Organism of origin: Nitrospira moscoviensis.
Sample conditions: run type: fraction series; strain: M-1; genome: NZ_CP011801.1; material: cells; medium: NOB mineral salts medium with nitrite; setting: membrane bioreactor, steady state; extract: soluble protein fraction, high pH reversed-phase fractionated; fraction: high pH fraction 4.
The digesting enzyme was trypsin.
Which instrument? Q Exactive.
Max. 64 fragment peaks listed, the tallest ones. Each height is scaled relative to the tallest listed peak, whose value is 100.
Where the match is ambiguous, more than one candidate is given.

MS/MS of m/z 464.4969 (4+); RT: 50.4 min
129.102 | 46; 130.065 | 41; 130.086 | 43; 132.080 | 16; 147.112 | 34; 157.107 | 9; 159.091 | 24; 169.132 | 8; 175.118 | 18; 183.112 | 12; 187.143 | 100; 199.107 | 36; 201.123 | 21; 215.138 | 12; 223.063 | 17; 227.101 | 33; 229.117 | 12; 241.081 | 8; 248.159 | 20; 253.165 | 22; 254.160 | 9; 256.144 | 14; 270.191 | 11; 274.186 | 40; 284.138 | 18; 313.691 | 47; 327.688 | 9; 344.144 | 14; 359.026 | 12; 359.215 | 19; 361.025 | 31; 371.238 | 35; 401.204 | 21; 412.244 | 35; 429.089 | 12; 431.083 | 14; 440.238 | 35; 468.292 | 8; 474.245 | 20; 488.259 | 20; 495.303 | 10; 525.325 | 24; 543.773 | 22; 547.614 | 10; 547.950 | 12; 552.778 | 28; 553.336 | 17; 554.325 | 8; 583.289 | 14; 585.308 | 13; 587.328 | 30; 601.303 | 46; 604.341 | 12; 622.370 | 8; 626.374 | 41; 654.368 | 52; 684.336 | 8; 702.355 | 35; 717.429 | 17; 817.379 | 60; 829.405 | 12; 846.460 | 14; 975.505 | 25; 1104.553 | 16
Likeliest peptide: TLRPWPEEEIREATK 0.99
PTMs: none
Formula: C82H131N23O26
Precursor error: -2.7 ppm
Share of listed intensity explained: 57%
Cleavages seen: 12 of 14
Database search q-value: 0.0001
From protein: Pyruvate:ferredoxin oxidoreductase alpha subunit (porA, A0A0K2G8Q9)
Residues: 322-336
Protein's organism: Nitrospira moscoviensis
Precursor neutral mass: 1853.958 Da
Order not fixed by the main ion series: R11-A13
Peaks accounted for: {"147.112": "y1", "248.159": "y2", "604.341": "y5", "717.429": "y6", "359.215": "y6²⁺", "846.460": "y7", "975.505": "y8", "488.259": "y8²⁺", "1104.553": "y9", "552.778": "y9²⁺", "601.303": "y10²⁺", "401.204": "y10³⁺", "547.614": "y13³⁺", "585.308": "y14³⁺", "215.138": "b2", "371.238": "b3", "468.292": "b4", "654.368": "b5", "327.688": "b5²⁺", "129.102": "y1-H2O", "130.086": "y1-NH3", "543.773": "y9-H2O²⁺", "187.143": "a2", "626.374": "a5", "199.107": "int(PE-CO)", "227.101": "int(PE)", "254.160": "int(RP)", "256.144": "int(PW-CO)", "270.191": "int(LR)", "284.138": "int(PW)", "440.238": "int(RPW)", "159.091": "Imm-W", "547.950": "y13³⁺ iso1"}